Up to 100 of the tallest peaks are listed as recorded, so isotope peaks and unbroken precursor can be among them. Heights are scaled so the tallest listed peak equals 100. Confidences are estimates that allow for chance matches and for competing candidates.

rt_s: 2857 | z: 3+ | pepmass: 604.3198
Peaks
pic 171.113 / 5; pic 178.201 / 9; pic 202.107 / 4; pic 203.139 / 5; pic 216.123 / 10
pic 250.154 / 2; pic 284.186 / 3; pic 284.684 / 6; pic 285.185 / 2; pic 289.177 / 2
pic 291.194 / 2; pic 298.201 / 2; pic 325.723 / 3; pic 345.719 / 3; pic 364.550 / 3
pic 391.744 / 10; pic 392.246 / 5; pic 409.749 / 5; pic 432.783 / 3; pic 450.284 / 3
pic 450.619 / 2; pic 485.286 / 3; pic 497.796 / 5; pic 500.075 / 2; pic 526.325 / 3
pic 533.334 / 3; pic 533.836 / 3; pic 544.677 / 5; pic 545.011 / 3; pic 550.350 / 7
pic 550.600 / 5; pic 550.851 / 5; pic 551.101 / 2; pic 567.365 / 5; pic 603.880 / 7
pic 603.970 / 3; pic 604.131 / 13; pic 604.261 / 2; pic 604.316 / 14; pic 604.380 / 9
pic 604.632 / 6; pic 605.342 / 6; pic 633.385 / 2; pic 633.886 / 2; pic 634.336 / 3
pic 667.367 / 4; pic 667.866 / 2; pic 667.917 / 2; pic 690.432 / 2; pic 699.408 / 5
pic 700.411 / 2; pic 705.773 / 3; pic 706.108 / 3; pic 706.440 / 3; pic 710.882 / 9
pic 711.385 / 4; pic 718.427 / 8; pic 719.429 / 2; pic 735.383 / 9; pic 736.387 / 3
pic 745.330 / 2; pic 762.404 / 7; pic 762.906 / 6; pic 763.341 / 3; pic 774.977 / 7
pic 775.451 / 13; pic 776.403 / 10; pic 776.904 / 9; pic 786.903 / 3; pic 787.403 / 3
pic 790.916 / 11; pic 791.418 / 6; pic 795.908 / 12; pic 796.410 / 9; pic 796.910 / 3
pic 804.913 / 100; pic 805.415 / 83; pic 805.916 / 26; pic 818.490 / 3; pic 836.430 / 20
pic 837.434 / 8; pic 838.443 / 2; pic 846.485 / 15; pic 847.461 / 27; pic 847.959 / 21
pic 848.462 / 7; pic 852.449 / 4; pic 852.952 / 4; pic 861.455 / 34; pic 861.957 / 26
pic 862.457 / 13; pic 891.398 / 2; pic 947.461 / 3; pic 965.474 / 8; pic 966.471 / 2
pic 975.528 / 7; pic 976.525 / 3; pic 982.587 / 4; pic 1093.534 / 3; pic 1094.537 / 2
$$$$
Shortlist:
* SVRVYLGAETTRSMGLA (99%)
Elemental formula: C77H131N23O25S; Calculated monoisotopic mass: 1809.9407 Da; Error: -1.7 ppm; Matched intensity: 60%; Cleavages seen: 11 of 16; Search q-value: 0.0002; Species: Physcomitrium patens; Precursor neutral mass: 1809.938 Da; Stretches of unproven order: S1-L6
Fragment ions:
- b15^2+, 804.913
- b15^2+ isotope, 805.415
- b16^2+, 861.455
- b16^2+ isotope, 861.957
- b15^2+ 2nd isotope, 805.916
- y8, 836.430
- b8, 846.485
- b16^2+ 2nd isotope, 862.457
- b7, 775.451
- b15-18^2+, 795.908
- b14^2+, 776.403
- y7, 735.383
- b15-18^2+ isotope, 796.410
- b13^2+, 710.882
- b14^2+ isotope, 776.904
- b6, 718.427
- y9, 965.474
- y8 isotope, 837.434
- b9, 975.528
- internal LG, 171.113
- y2, 203.139
- b16-18^2+ isotope, 852.952
- b12^2+, 667.367
- b16-18^2+, 852.449
- b13^2+ isotope, 711.385
- a8, 818.490
- y7 isotope, 736.387
- b9 isotope, 976.525
- b15-18^2+ 2nd isotope, 796.910
- y6, 634.336
- y9-18, 947.461
- y11, 1093.534
- b12^2+ isotope, 667.866
- y9 isotope, 966.471
- y8 2nd isotope, 838.443
- y11 isotope, 1094.537
- a6, 690.432
- b6 isotope, 719.429

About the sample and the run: Sample: Physcomitrium patens. The sample: material: gametophore; extract: endogenous peptides. There was no protease digestion in this experiment. The measurements used Q Exactive HF as the mass spectrometer and HCD for fragmentation.